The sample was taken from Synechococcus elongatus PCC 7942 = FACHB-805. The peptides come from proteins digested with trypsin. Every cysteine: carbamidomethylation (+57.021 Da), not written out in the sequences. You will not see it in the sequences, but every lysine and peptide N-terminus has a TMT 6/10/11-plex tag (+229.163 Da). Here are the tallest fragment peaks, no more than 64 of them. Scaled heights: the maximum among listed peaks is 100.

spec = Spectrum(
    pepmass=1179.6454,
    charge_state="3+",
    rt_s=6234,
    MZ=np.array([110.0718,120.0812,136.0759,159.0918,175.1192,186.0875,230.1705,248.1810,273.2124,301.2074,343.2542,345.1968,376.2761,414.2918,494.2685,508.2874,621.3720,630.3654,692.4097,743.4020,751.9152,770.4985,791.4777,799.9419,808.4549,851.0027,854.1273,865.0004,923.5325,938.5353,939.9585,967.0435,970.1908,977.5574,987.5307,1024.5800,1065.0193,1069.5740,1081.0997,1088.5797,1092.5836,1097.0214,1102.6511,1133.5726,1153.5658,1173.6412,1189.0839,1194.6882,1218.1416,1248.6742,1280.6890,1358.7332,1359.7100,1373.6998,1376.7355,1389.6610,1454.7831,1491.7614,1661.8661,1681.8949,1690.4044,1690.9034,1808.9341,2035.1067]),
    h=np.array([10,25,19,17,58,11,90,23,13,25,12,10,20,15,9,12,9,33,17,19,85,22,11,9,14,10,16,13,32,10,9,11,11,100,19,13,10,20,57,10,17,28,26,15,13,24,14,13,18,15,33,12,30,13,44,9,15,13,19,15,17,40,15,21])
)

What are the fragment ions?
[(120.0812, "imm. F"), (159.0918, "imm. W"), (175.1192, "y1"), (186.0875, "int(QG)"), (230.1705, "intact tag"), (273.2124, "a1"), (301.2074, "b1"), (414.2918, "b2"), (508.2874, "y4"), (621.3720, "y5"), (630.3654, "b4"), (692.4097, "y6"), (743.4020, "b9-NH3^2"), (751.9152, "b9^2"), (791.4777, "y7"), (799.9419, "b10-NH3^2"), (808.4549, "b10^2"), (865.0004, "b11^2"), (938.5353, "b12^2"), (967.0435, "b13^2"), (977.5574, "y8"), (1081.0997, "b15^2"), (1092.5836, "y9"), (1102.6511, "b6"), (1173.6412, "b17^2"), (1218.1416, "y21^2"), (1248.6742, "y11"), (1280.6890, "b19^2"), (1358.7332, "y12-H2O"), (1359.7100, "y12-NH3"), (1376.7355, "y12"), (1491.7614, "y13"), (1661.8661, "y15"), (1681.8949, "b26^2"), (1808.9341, "y16"), (2035.1067, "y18")]

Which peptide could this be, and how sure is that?
- ALTDKDREDLIFGLDQGVDWVALSFVR	0.99

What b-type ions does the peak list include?
b1, b2, b4, b6, b9, b10, b11, b12, b13, b15, b17, b19 and b26.